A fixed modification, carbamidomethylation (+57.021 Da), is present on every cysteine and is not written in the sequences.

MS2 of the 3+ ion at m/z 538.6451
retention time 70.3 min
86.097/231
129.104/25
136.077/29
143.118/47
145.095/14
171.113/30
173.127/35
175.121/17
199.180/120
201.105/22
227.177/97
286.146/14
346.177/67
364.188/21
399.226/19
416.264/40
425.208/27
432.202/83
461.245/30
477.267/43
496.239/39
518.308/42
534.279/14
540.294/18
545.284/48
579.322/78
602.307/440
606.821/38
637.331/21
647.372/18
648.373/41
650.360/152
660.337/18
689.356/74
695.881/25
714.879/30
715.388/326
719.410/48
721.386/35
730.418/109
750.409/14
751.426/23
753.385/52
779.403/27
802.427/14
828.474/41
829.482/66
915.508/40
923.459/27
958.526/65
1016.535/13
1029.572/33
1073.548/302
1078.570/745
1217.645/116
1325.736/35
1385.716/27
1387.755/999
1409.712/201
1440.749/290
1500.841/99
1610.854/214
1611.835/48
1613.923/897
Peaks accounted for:
- 730.42: y6
- 829.48: y7
- 958.53: y8
- 1029.57: y9
- 1217.65: y11
- 1387.76: y13
- 1500.84: y14
- 227.18: b2
- 129.10: y1-H2O
- 199.18: a2
- 1613.92: prec
- 86.10: imm. L/I
Best hit: LLGISTAEVQADRLK
Estimated probability: 50%
Competing matches: LLGLSTAEVQADRLK (50%)
I/L variants: identical fragment masses.
Measured neutral mass: 1612.913 Da

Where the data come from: The sample was taken from Pseudomonas fluorescens. Pseudomonas fluorescens isolates from an apple packhouse that inhibit Listeria on solid media were profiled by whole-cell lysate proteomics to compare secretion system proteins, especially the type VI secretion system, among strains. Four strains were analysed. Sample conditions: material: cells; medium: BHI broth; time: 24 h growth; extract: whole-cell lysate, tryptic digest. The proteins had been digested by trypsin. What were the spectra measured on? TripleTOF 6600.